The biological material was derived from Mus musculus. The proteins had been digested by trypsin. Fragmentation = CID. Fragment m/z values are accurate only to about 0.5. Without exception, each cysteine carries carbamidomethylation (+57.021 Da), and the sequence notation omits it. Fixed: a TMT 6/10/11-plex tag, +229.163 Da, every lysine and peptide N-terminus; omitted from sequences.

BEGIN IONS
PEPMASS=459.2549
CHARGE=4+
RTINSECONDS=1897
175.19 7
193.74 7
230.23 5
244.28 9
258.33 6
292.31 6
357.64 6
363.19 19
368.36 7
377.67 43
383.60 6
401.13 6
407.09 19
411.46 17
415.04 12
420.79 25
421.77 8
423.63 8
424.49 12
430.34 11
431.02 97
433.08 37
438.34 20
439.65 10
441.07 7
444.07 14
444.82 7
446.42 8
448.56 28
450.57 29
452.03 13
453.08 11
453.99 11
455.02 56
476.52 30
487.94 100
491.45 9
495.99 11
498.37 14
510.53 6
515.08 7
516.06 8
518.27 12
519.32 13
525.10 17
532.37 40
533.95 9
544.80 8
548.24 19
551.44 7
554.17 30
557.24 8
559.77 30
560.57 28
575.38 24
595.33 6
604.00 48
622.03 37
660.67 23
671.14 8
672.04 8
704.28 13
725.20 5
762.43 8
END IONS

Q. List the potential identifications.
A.
1) REIGSSDREVLTSR [very high, 99%]

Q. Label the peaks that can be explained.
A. 175.19 y1 | 193.74 b1++ | 258.33 b2++ | 363.19 y3 | 377.67 b8+++ | 430.34 b6++ | 431.02 y7++ | 455.02 precursor-H2O++++ | 487.94 b7++ | 498.37 b2-NH3 | 575.38 y5 or y10++ | 604.00 y11++ | 660.67 y12++ | 704.28 y6 | 725.20 y13++

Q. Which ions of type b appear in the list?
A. b1, b2, b6, b7 and b8.

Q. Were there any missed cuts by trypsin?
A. The enzyme failed to cut after R1 and R8, giving a count of 2.

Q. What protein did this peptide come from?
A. Polyribonucleotide nucleotidyltransferase 1, mitochondrial (Pnpt1, Q8K1R3), residues 119 to 132.